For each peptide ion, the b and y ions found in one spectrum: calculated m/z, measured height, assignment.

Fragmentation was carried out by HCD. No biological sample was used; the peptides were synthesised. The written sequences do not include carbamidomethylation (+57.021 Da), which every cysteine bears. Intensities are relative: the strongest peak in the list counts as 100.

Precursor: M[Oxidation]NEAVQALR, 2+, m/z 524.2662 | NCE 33
175.119:24 y1;244.153:1 y4^2;
262.086:35 b2;288.203:9 y2;
293.687:1 y5^2;359.240:24 y3;
391.128:23 b3;462.165:10 b4;
487.299:65 y4;561.234:2 b5;
586.367:64 y5;657.404:100 y6;
689.292:1 b6;760.329:1 b7;
786.447:57 y7;900.490:40 y8

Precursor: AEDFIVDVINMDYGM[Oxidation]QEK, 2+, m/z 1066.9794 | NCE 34
147.113:8 y1;201.087:31 b2;
316.114:100 b3;404.214:11 y3;
463.182:51 b4;551.249:6 y4;
576.266:20 b5;608.271:25 y5;
672.302:16 y11^2;675.335:9 b6;
771.334:30 y6;790.362:8 b7;
886.361:15 y7;1017.402:14 y8;
1131.445:32 y9;1244.529:24 y10;
1343.597:9 y11;1458.624:23 y12;
1557.692:14 y13

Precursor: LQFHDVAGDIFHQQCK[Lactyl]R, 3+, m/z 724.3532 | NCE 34
175.119:44 y1;242.150:100 b2;
321.156:4 b5^2;375.235:12 y2;
389.218:13 b3;492.233:5 b9^2;
526.277:12 b4;594.801:4 y8^2;
641.304:33 b5;680.825:32 y10^2;
690.838:3 b12^2;740.373:21 b6;
754.868:3 b13^2;811.410:12 b7;
818.897:3 b14^2;868.431:8 b8;
983.458:60 b9;1096.542:26 b10;
1243.611:17 b11;1360.643:9 y10

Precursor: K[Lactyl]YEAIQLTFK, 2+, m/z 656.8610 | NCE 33
147.113:38 y1;294.181:15 y2;
364.187:20 b2;395.229:27 y3;
403.208:4 b6^2;508.313:13 y4;
564.266:9 b4;636.372:100 y5;
749.456:11 y6;820.493:27 y7;
949.535:79 y8;1112.599:28 y9

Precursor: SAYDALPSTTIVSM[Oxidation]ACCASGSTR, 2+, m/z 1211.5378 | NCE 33
159.076:15 b2;175.119:42 y1;
276.167:17 y2;322.140:16 b3;
420.220:13 y4;437.167:41 b4;
507.252:29 y5;508.204:87 b5;
578.289:23 y6;621.288:29 b6;
1915.823:100 b18

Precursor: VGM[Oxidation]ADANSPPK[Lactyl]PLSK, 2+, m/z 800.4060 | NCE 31
147.113:11 y1;157.097:9 b2;
234.145:38 y2;304.133:28 b3;
347.229:4 y3;375.170:10 b4;
444.282:90 y4;490.197:6 b5;
520.293:1 y9^2;561.234:5 b6;
644.398:6 y5;675.277:6 b7;
741.451:15 y6;762.309:3 b8;
838.503:100 y7;859.361:1 b9;
925.535:35 y8;956.414:1 b10;
1039.578:24 y9;1110.615:18 y10;
1156.530:7 b11;1225.642:15 y11;
1296.679:14 y12;1500.736:2 y14

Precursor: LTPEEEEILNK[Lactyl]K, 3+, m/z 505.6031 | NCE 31
147.113:14 y1;215.139:37 b2;
287.682:12 y4^2;344.224:5 y5^2;
347.229:35 y2;441.234:4 b4;
461.272:75 y3;570.277:3 b5;
574.356:100 y4;602.309:3 y9^2;
650.835:18 y10^2;699.320:12 b6;
701.359:4 y11^2;816.483:9 y6;
828.362:16 b7;941.446:4 b8;
945.525:5 y7;1074.568:12 y8;
1203.610:5 y9

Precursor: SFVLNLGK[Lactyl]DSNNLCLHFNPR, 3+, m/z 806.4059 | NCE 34
175.119:38 y1;235.108:100 b2;
272.172:43 y2;334.176:48 b3;
386.215:32 y3;447.260:3 b4;
533.283:40 y4;670.342:42 y5;
674.387:9 b6;783.426:21 y6;
872.415:7 y14^2

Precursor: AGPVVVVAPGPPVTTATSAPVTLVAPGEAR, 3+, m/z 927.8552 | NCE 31
175.119:17 y1;226.119:3 b3;
246.156:12 y2;325.187:8 b4;
375.199:1 y3;424.255:33 b5;
523.324:33 b6;529.273:45 y5;
555.319:16 y11^2;590.838:1 y12^2;
600.310:38 y6;622.392:22 b7;
693.429:45 b8;699.378:31 y7;
790.482:3 b9;812.462:17 y8;
913.510:20 y9;944.556:2 b11;
968.031:1 y20^2;1012.579:3 y10;
1045.068:14 y22^2;1109.631:100 y11;
1140.678:1 b13;1180.668:4 y12;
1267.700:10 y13;1355.760:1 y29^2;
1368.748:4 y14;1439.785:1 y15;
1540.833:1 y16;1601.890:4 b18

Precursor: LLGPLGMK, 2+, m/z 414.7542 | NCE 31
147.113:12 y1;227.175:25 b2;
273.159:3 y5^2;278.153:6 y2;
284.197:2 b3;301.670:2 y6^2;
335.175:11 y3;358.212:2 y7^2;
381.250:1 b4;448.259:4 y4;
494.334:1 b5;545.312:11 y5;
602.333:100 y6;715.417:27 y7

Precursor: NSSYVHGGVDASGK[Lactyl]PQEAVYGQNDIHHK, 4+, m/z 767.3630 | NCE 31
147.113:4 y1;202.082:19 b2;
211.119:1 y3^2;255.133:1 y6^3;
267.661:1 y4^2;284.172:15 y2;
289.114:1 b3;421.231:11 y3;
452.178:1 b4;474.736:3 y8^2;
508.725:3 b10^2;510.239:1 b15^3;
534.315:8 y4;544.244:1 b11^2;
545.934:12 y14^3;551.246:1 b5;
556.268:8 y9^2;605.802:1 y10^2;
616.271:1 b13^2;641.320:2 y11^2;
649.342:3 y5;688.305:11 b6;
705.842:9 y12^2;716.329:2 b14^2;
745.326:8 b7;763.385:4 y6;
764.855:1 b15^2;769.871:4 y13^2;
818.397:100 y14^2;828.884:1 b16^2;
839.402:1 y23^3;872.425:2 y24^3;
891.443:4 y7;893.406:1 b17^2;
901.416:2 b9;918.455:4 y15^2;
928.427:1 b26^3;928.924:1 b18^2;
946.966:3 y16^2;948.465:20 y8;
955.790:3 y26^3;990.482:5 y17^2;
1016.443:6 b10;1026.001:2 y18^2;
1059.990:1 b20^2;1083.514:1 y19^2;
1087.480:5 b11;1088.501:2 b21^2;
1111.528:21 y9;1133.048:1 y20^2;
1174.512:2 b12;1190.070:1 y22^2;
1210.596:6 y10;1231.534:17 b13;
1281.633:6 y11;1410.676:5 y12;
1431.650:4 b14;1635.787:1 y14

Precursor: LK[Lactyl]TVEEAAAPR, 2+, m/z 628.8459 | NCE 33
175.119:9 y1;272.172:8 y2;
314.207:23 b2;343.209:5 y3;
414.246:5 y4;415.255:10 b3;
485.283:11 y5;514.324:1 b4;
572.304:2 y10^2;614.326:14 y6;
743.368:27 y7;772.409:1 b6;
842.437:28 y8;843.446:19 b7;
943.484:100 y9;1143.600:4 y10

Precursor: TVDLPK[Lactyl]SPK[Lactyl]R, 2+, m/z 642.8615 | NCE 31
175.119:17 y1;201.123:74 b2;
316.150:78 b3;375.235:1 y2;
380.222:1 y5^2;428.748:61 y6^2;
472.288:6 y3;485.290:9 y7^2;
526.287:2 b5;559.320:16 y4;
592.338:1 y9^2;759.436:7 y5;
856.489:100 y6;969.573:12 y7;
1084.600:35 y8